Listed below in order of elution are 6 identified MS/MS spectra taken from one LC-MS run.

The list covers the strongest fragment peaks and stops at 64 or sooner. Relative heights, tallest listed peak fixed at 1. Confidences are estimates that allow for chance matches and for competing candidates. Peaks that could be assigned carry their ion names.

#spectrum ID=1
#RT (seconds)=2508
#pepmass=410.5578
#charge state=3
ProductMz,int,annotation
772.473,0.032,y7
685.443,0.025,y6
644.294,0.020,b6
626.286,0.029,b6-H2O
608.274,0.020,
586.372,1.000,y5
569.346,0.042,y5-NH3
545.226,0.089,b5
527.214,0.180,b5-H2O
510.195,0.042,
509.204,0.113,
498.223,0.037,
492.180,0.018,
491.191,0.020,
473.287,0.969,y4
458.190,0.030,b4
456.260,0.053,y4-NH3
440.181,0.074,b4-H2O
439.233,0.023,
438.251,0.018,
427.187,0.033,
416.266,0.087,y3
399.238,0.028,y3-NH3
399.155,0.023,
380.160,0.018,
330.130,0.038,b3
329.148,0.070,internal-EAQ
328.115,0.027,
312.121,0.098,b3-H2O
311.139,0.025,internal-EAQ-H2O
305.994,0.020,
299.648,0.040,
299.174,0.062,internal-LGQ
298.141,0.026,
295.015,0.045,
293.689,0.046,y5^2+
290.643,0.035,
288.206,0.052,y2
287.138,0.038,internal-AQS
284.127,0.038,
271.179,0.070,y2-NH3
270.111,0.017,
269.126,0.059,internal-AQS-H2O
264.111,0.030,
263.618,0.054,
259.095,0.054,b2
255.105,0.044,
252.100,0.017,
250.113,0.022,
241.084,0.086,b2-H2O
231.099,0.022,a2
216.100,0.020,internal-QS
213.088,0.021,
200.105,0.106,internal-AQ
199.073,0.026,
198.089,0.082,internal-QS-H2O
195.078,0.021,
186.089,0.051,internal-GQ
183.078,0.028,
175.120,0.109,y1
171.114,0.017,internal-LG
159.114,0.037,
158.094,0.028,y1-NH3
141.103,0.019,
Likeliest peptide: EEAQSVLGQLR
Assignment confidence: near certain, 99%
Other candidates: none
Modified residues: none | Share of listed intensity explained: 80% | Measured neutral mass: 1228.652 Da

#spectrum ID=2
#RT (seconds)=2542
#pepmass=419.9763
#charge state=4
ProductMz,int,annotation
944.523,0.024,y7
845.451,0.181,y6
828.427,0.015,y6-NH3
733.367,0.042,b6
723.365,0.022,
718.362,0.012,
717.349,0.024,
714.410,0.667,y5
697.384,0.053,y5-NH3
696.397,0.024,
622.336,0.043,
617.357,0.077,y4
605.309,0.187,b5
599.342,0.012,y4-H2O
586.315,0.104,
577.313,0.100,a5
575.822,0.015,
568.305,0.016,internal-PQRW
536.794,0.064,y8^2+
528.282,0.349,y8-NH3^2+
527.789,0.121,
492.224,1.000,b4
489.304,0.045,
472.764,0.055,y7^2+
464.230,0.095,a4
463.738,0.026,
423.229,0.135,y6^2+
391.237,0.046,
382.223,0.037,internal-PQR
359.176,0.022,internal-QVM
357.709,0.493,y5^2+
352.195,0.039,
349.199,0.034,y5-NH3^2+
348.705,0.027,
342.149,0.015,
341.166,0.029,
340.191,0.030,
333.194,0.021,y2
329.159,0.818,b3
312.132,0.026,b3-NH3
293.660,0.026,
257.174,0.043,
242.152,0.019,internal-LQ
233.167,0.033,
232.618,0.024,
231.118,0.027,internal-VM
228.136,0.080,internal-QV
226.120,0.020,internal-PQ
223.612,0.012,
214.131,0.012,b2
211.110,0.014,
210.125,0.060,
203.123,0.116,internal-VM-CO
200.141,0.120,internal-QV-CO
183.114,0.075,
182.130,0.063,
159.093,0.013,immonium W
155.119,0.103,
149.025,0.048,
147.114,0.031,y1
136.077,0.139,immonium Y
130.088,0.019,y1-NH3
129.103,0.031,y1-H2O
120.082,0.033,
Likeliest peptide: RGDYLQVMPQRWK
Assignment confidence: near certain, 99%
Other candidates: none
Modified residues: none | Share of listed intensity explained: 82% | Measured neutral mass: 1675.876 Da

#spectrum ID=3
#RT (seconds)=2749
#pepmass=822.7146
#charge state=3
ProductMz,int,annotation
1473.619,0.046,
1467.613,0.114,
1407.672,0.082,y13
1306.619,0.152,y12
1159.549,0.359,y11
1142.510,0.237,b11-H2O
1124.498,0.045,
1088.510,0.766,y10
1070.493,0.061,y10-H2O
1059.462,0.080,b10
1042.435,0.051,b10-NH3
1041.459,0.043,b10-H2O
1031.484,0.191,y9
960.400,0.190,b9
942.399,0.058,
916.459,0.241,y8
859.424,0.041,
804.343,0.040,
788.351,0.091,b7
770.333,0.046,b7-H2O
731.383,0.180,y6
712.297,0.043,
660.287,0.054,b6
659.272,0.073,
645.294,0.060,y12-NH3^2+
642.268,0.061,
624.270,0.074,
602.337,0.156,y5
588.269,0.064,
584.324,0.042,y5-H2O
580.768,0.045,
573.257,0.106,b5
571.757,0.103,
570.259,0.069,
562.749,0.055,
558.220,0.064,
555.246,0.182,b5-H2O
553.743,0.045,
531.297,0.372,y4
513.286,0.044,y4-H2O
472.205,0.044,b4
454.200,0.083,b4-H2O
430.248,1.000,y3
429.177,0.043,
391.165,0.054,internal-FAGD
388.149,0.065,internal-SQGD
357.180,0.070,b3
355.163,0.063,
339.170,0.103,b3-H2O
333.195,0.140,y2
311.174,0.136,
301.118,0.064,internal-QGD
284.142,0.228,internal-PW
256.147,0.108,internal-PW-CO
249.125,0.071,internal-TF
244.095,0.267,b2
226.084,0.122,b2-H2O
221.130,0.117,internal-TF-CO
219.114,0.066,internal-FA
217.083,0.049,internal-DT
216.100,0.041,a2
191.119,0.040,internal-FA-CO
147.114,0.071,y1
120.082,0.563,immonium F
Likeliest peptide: ENIDTSQGDVTFAGDGQEATPWK
Assignment confidence: near certain, 99%
Other candidates: none
Modified residues: none | Share of listed intensity explained: 85% | Measured neutral mass: 2465.122 Da

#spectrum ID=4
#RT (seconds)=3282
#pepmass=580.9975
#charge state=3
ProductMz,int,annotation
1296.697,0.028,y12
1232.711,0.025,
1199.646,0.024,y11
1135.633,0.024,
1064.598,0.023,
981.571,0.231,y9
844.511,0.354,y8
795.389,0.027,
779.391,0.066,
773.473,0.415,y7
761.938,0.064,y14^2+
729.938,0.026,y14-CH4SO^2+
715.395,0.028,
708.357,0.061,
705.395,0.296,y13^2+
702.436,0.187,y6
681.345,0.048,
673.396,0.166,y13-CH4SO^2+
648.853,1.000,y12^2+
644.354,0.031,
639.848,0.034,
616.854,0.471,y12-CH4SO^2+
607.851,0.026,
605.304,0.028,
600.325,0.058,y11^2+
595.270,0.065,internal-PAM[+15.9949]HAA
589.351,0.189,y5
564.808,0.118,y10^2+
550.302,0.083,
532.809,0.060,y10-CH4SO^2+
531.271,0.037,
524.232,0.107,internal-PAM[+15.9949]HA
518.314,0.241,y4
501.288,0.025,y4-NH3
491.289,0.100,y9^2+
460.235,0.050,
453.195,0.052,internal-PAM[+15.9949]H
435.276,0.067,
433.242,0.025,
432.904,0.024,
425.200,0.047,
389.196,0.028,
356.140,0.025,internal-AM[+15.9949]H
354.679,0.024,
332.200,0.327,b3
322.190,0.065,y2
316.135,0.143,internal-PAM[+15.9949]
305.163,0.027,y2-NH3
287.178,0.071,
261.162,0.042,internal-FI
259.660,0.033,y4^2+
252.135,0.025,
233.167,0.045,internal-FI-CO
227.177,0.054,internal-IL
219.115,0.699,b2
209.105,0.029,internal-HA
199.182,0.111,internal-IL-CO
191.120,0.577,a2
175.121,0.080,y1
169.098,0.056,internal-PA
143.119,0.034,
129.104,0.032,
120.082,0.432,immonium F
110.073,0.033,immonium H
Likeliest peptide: AFILPAM[+15.9949]HAALAPVFR
Assignment confidence: near certain, 99%
Other candidates: none
Modified residues: oxidation on M7 | Share of listed intensity explained: 88% | Measured neutral mass: 1739.971 Da

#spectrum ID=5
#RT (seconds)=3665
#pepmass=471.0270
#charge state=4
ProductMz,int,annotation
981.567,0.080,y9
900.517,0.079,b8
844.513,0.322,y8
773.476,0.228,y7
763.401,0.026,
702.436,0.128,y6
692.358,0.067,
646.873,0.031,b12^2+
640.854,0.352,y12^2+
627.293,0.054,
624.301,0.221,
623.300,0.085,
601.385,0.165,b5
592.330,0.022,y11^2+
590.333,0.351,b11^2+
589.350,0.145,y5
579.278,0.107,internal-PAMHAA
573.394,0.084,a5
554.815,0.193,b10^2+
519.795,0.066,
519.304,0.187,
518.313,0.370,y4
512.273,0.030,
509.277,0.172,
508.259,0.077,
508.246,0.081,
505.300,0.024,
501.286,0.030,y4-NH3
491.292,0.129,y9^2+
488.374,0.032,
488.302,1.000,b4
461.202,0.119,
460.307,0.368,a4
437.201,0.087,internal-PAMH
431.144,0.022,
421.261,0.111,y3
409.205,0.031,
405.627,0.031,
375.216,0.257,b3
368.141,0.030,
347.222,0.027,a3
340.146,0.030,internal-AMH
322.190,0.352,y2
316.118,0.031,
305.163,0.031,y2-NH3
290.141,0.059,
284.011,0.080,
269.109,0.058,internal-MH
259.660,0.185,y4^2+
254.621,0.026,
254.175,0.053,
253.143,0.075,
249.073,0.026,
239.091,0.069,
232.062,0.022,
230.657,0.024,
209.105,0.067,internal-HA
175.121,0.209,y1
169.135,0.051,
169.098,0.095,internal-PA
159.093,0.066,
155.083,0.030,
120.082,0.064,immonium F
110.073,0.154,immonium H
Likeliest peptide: RAFILPAMHAALAPVFR
Assignment confidence: near certain, 99%
Other candidates: none
Modified residues: none | Share of listed intensity explained: 75% | Measured neutral mass: 1880.079 Da

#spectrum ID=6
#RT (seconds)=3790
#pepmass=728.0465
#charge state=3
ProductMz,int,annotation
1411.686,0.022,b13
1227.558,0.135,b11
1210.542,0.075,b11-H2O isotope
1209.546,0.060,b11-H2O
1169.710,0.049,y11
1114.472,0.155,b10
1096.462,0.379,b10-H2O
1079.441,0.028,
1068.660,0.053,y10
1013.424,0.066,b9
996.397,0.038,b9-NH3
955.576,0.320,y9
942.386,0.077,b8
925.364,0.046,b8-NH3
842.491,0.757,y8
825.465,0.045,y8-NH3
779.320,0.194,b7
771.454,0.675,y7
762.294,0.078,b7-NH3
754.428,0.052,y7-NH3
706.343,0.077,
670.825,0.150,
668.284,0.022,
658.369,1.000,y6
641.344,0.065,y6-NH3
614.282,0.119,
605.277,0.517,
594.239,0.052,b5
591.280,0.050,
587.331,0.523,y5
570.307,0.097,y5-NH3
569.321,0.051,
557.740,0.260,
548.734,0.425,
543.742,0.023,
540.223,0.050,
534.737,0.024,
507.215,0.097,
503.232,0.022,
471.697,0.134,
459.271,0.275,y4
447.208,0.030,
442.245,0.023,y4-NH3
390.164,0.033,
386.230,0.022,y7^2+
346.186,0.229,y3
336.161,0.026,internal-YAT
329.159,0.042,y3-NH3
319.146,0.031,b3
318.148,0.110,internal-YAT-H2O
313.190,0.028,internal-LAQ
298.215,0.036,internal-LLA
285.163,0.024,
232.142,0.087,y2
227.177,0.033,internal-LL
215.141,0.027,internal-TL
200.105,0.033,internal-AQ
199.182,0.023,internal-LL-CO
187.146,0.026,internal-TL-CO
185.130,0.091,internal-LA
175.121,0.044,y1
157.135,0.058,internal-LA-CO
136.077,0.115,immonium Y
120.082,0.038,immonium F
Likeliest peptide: FGNQM[+15.9949]GQYATLLALAQLNGR
Assignment confidence: near certain, 99%
Other candidates: none
Modified residues: oxidation on M5 | Share of listed intensity explained: 75% | Measured neutral mass: 2181.118 Da

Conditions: The sample was obtained from Homo sapiens. Proteolytic enzyme: trypsin. MS2 fragmentation method: HCD.